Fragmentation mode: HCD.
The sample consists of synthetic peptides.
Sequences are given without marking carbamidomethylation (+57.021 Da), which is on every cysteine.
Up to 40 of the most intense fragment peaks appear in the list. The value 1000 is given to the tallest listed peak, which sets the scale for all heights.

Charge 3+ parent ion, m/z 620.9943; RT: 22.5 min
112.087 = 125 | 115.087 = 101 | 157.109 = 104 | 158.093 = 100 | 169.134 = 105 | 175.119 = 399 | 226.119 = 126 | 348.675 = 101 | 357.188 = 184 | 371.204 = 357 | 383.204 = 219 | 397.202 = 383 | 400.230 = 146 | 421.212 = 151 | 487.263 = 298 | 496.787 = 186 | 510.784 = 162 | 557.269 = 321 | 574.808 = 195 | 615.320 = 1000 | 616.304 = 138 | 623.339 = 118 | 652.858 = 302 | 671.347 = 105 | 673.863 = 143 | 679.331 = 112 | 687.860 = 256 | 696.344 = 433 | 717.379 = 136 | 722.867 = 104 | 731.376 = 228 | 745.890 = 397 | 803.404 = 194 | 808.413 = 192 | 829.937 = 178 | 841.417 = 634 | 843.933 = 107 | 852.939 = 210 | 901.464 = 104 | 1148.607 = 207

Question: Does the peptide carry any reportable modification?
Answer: No, there is none to report.

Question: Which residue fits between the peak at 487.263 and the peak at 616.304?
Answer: That is a gap of 129.041, so it matches glutamate (E) (residue mass 129.043).

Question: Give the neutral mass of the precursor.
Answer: 1859.961 Da [(m/z − 1.00728) × 3].

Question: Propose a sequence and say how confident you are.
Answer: RVDADRPPLPQESPGAR - confident

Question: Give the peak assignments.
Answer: p-NH3+++ at 615.320; y8+ at 841.417; b6-NH3+ at 696.344; y1+ at 175.119; y14++ at 745.890; b7-NH3++ at 397.202; b3+ at 371.204; b5+ at 557.269; y12++ at 652.858; y5+ at 487.263; b12++ at 687.860; b13++ at 731.376; y4-NH3+ at 383.204; y16++ at 852.939; y11+ at 1148.607; y11++ at 574.808; y15++ at 803.404; b15++ at 808.413; b6++ at 357.188; b9++ at 510.784; y8++ at 421.212; y4+ at 400.230; y6+ at 616.304; internal PQ at 226.119; R-NH3 immonium at 112.087; b11++ at 623.339; b16++ at 843.933; b13-NH3++ at 722.867; y1-H2O+ at 157.109; b6-NH3++ at 348.675; y1-NH3+ at 158.093

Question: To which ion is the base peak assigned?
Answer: The identity of the m/z 615.320 peak is p-NH3+++: the whole peptide after loss of ammonia.

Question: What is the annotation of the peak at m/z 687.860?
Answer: m/z 687.860 is b12++: the first 12 residues (RVDADRPPLPQE), charge 2+.

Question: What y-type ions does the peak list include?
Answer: y1, y4, y5, y6, y8, y11, y12, y14, y15 and y16.

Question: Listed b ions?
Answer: b3, b5, b6, b9, b11, b12, b13, b15 and b16.